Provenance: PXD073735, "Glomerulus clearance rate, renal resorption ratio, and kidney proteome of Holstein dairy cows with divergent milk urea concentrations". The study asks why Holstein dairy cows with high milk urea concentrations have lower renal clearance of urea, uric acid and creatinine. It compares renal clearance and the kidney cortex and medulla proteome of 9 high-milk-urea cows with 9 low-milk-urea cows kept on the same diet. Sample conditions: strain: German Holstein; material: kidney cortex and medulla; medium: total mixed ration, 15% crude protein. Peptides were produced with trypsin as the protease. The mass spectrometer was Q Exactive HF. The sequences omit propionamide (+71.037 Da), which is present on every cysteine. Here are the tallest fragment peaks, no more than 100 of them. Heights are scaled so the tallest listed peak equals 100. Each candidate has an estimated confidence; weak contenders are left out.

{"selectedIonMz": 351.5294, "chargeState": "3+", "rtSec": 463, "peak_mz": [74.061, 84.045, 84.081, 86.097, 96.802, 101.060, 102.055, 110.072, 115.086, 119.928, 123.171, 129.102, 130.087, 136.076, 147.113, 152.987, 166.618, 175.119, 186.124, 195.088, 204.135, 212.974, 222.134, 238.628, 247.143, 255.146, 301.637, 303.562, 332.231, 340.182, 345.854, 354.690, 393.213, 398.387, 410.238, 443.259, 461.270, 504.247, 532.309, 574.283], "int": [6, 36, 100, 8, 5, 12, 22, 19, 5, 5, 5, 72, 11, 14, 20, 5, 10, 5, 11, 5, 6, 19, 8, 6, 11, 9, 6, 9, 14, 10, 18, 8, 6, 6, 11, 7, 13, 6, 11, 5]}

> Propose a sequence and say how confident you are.
KYTQAEGKK (0.98)

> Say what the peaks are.
84.081	immonium K-NH3
129.102	y1-H2O
84.045	immonium E-H2O
102.055	immonium E
147.113	y1
345.854	precursor-NH3^3
136.076	immonium Y
332.231	y3
461.270	y4
532.309	y5
130.087	y1-NH3
166.618	y3^2
222.134	y4-H2O^2
443.259	y4-H2O
74.061	y1^2
504.247	b4-NH3
393.213	b3